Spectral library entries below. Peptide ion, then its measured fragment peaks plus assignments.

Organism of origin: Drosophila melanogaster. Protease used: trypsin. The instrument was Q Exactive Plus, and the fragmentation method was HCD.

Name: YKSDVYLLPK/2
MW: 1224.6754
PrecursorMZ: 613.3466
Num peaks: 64
86.097 29 immonium L/I
90.095 7
101.071 4
104.053 6
110.072 6
120.081 9
129.103 100 y(1)-H2O
136.076 16 immonium Y
137.117 10
147.113 8 y(1)
155.118 5
155.127 7
171.149 5
175.119 5
176.038 3
178.054 3
183.113 7
185.128 5
199.144 5
199.181 3
201.123 5
226.155 7 y(2)-H2O
229.119 4
244.130 3
244.166 44 y(2)
247.144 6
269.096 8
275.139 6 b(2)-NH3
287.106 3
292.166 21 b(2)
314.154 13
332.164 9
342.149 11
344.723 5
357.068 3
357.250 7 y(3)
360.159 4
368.128 4
386.138 9
413.185 7
431.195 8
431.235 6
464.286 8
514.809 7
531.814 17 y(9)++
560.278 10
577.335 3
578.283 10
595.346 7
603.780 9
604.338 4 precursor-H2O++
633.397 3 y(5)
677.400 3
688.438 5
691.368 6
723.342 17
732.466 4 y(6)
794.380 23
847.495 5 y(7)
865.417 28
869.438 5 b(7)
927.563 5
934.525 43 y(8)
982.527 9 b(8)
Probability correct: 99%

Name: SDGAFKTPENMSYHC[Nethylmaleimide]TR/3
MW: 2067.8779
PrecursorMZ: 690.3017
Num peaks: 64
157.061 29
169.097 14
175.072 25 a(2)
175.119 16 y(1)
185.092 15
186.124 24
199.181 45
203.066 45 b(2)
214.119 19
227.176 19
240.135 18
260.088 71 b(3)
276.171 35 y(2)
303.130 20 a(4)
311.172 21
321.145 47 y(4)++
327.203 16 int(KTP)
331.125 47 b(4)
353.164 27
362.169 19
381.177 17
388.682 37
397.688 23
402.677 17 y(5)++
433.207 14
446.193 26 y(6)++
450.199 22 a(5)
478.194 18 b(5)
504.224 48 y(3)
511.714 17 y(7)++
524.242 14 b(10)++
568.734 25 y(8)++
607.654 36
609.994 30
610.325 44
615.998 15
622.948 65 y(15)+++
641.282 88 y(4)
681.382 15
681.782 81 y(10)++
684.296 44 precursor-H2O+++
707.335 37 b(7)
723.798 15 y(11)-NH3++
732.306 72 y(11)++
755.895 23
795.435 23
796.354 56 y(12)++
804.345 67 y(5)
826.932 15
850.953 22
859.465 21
869.888 37 y(13)++
891.378 100 y(6)
910.978 85
914.490 15
914.983 39
923.493 32
933.433 23 b(9)
933.916 35 y(15)++
1022.418 20 y(7)
1047.474 34 b(10)
1136.463 18 y(8)
1362.558 39 y(10)
1510.782 17
Probability correct: 99%

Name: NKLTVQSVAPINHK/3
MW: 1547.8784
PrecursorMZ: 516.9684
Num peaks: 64
110.072 15 immonium H
127.087 7
129.066 11
129.103 25 y(1)-H2O
137.117 13
147.113 10 y(1)
159.113 10 int(SV-CO)
187.108 8 int(SV)
197.129 9 int(LT-H2O)
200.140 14 int(VQ-CO)
209.092 8
212.149 8
215.140 11 int(LT)
216.098 12 int(QS)
226.119 10 b(2)-NH3
228.135 11 int(VQ)
243.146 9 b(2)
247.075 16
284.172 10 y(2)
304.680 36 y(5)++
340.198 21 y(6)++
342.706 10 b(6)++
346.143 8
370.688 31
377.217 29 b(7)-H2O++
386.222 12 b(7)++
391.725 11
398.216 13 y(3)
457.278 13 b(4)
462.246 9 int(PINH)
488.269 12 y(9)-H2O++
488.763 14 y(9)-NH3++
510.604 8
510.938 9
511.300 11 y(4)
518.795 22
538.336 10 b(5)-H2O
545.306 11
556.346 21 b(5)
575.249 10
590.341 10
591.328 7 y(5)-NH3
601.849 8
608.352 100 y(5)
624.282 8
643.316 12
654.369 7
657.362 7
666.368 21
679.389 64 y(6)
687.339 7
688.333 12
723.392 12
726.366 10
727.370 19
740.370 10
751.341 18
753.426 24 b(7)-H2O
760.419 12
771.437 29 b(7)
778.458 12 y(7)
804.526 7
865.489 24 y(8)
870.505 8 b(8)
Probability correct: 99%